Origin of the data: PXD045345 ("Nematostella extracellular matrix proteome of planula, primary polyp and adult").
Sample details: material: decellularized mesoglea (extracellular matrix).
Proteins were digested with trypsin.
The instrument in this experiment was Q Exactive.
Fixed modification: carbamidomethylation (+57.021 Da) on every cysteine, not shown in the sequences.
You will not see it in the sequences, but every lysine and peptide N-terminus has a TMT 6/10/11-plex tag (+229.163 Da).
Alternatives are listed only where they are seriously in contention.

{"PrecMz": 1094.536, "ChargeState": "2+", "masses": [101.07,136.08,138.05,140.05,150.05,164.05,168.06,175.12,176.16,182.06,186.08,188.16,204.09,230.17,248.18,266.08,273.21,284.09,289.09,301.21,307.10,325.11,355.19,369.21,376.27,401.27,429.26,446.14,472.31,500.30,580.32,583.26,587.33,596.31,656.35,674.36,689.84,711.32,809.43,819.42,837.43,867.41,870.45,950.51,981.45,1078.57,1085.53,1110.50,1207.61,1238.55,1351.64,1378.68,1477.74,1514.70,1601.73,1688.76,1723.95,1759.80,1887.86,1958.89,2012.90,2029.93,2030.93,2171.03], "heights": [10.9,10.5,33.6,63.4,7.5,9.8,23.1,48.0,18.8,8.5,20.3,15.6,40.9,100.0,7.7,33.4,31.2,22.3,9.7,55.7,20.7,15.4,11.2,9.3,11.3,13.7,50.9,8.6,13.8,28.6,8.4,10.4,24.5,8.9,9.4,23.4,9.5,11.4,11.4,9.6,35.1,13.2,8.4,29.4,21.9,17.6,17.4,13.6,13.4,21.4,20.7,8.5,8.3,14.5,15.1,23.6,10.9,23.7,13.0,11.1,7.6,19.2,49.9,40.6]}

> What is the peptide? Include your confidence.
AQASSYLQENGVQNYMR
Certainty: 99%

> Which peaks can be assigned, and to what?
* 101.07 = Q immonium
* 136.08 = Y immonium
* 175.12 = y1
* 230.17 = tag ion
* 273.21 = a1
* 301.21 = b1
* 401.27 = a2
* 429.26 = b2
* 472.31 = a3
* 500.30 = b3
* 583.26 = y4
* 587.33 = b4
* 656.35 = b5-H2O
* 674.36 = b5
* 711.32 = y5
* 809.43 = a6
* 819.42 = b6-H2O
* 837.43 = b6
* 867.41 = y7
* 950.51 = b7
* 981.45 = y8
* 1078.57 = b8
* 1085.53 = precursor-H2O²⁺
* 1110.50 = y9
* 1207.61 = b9
* 1238.55 = y10
* 1351.64 = y11
* 1378.68 = b11
* 1477.74 = b12
* 1514.70 = y12
* 1601.73 = y13
* 1688.76 = y14
* 1759.80 = y15
* 1887.86 = y16

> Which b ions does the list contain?
b1, b2, b3, b4, b5, b6, b7, b8, b9, b11 and b12.

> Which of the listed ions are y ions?
y1, y4, y5, y7, y8, y9, y10, y11, y12, y13, y14, y15 and y16.

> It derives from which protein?
Cullin-5 (NEMVEDRAFT_v1g244232, A7SC24), residues 217 to 233.